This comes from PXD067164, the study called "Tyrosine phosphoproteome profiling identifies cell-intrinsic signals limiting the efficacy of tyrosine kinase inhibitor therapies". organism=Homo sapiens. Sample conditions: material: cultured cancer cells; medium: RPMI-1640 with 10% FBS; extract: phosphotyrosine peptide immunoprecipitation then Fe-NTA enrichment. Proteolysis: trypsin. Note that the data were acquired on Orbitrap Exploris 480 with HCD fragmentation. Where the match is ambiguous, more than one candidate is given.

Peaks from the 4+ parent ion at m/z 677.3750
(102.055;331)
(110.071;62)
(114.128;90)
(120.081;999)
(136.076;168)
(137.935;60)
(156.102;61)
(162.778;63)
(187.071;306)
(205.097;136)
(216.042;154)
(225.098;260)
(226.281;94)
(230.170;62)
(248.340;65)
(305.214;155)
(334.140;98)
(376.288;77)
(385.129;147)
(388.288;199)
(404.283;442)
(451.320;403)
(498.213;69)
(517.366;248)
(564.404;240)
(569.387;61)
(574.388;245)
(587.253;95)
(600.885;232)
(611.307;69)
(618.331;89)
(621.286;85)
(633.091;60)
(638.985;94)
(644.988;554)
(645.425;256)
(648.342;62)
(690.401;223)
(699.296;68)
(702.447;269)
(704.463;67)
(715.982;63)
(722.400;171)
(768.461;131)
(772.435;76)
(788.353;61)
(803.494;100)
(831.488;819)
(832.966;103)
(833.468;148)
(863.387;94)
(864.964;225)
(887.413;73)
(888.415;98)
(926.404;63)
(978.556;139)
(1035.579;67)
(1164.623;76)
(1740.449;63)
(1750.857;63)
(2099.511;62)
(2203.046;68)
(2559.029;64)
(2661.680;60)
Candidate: [TMTpro]-VIGAGEFGEVY[Phospho]K[TMTpro]GM[Oxidation]LK[TMTpro]
P(correct): 0.99
PTMs: a TMTpro tag on the N-terminus, phosphorylation on Y11, a TMTpro tag on K12, oxidation on M14 and a TMTpro tag on K16 | Molecular formula: C102[13C]21H200N21[15N]6O35PS | Monoisotopic mass: 2705.4685 Da | Cleavages seen: 14 of 15 | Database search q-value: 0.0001 | Species: Homo sapiens | Residues the ladder does not order: G13-M14
Fragment matches:
(102.055;331) = imm(E)
(110.071;62) = n/a
(114.128;90) = n/a
(120.081;999) = imm(F)
(136.076;168) = imm(Y)
(137.935;60) = n/a
(156.102;61) = n/a
(162.778;63) = n/a
(187.071;306) = int GE
(205.097;136) = int FG
(216.042;154) = imm(Y(ph))
(225.098;260) = n/a
(226.281;94) = n/a
(230.170;62) = n/a
(248.340;65) = n/a
(305.214;155) = tag ion
(334.140;98) = int GEF
(376.288;77) = a1
(385.129;147) = n/a
(388.288;199) = n/a
(404.283;442) = b1
(451.320;403) = y1
(498.213;69) = n/a
(517.366;248) = b2
(564.404;240) = y2
(569.387;61) = n/a
(574.388;245) = b3
(587.253;95) = n/a
(600.885;232) = y5(2+)
(611.307;69) = n/a
(618.331;89) = n/a
(621.286;85) = n/a
(633.091;60) = n/a
(638.985;94) = n/a
(644.988;554) = n/a
(645.425;256) = b4
(648.342;62) = n/a
(690.401;223) = y6-CH4SO(2+)
(699.296;68) = n/a
(702.447;269) = b5
(704.463;67) = y4-CH4SO
(715.982;63) = n/a
(722.400;171) = y6(2+)
(768.461;131) = y4
(772.435;76) = n/a
(788.353;61) = n/a
(803.494;100) = a6
(831.488;819) = b6
(832.966;103) = y9-CH4SO(2+)
(833.468;148) = y9-CH4SO(2+) 13C
(863.387;94) = n/a
(864.964;225) = y9(2+)
(887.413;73) = n/a
(888.415;98) = n/a
(926.404;63) = n/a
(978.556;139) = b7
(1035.579;67) = b8
(1164.623;76) = b9
(1740.449;63) = n/a
(1750.857;63) = n/a
(2099.511;62) = n/a
(2203.046;68) = n/a
(2559.029;64) = n/a
(2661.680;60) = n/a